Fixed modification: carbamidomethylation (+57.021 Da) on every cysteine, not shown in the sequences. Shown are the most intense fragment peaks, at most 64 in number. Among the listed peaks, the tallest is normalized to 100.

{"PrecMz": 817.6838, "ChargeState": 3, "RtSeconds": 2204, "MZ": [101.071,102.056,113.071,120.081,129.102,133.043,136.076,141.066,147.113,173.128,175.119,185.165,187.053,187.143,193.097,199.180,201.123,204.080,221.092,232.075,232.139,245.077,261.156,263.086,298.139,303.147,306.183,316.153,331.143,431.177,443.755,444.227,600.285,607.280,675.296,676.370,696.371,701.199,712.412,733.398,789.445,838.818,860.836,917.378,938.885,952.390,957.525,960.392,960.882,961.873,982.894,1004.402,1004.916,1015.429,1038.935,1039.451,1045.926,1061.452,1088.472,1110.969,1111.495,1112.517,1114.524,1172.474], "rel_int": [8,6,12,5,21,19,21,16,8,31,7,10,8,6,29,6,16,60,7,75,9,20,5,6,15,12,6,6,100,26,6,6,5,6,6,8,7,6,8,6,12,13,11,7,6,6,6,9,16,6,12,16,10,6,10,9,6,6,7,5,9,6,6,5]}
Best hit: CAVISSIPAGTSSTFQCPGMEGR and a calcium ion in place of two protons (+37.947 Da), position not fixed by the fragments - 0.40
Precursor neutral mass: 2450.030 Da
Peaks accounted for: y1 at 175.119, y2 at 232.139, y16²⁺ at 860.836, y17²⁺ at 917.378, y18²⁺ at 960.882, y19²⁺ at 1004.402, b2 at 232.075, b3 at 331.143, b4 at 444.227, y18-NH3²⁺ at 952.390, b6-H2O at 600.285, a1 at 133.043, a2 at 204.080, a3 at 303.147, int. IS-CO at 173.128, int. IS at 201.123, Imm-Q at 101.071, Imm-F at 120.081

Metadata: Sample from Salmo salar. Conditions of this sample: material: blood serum. Proteolysis: trypsin. How were the spectra acquired? On Q Exactive, using HCD.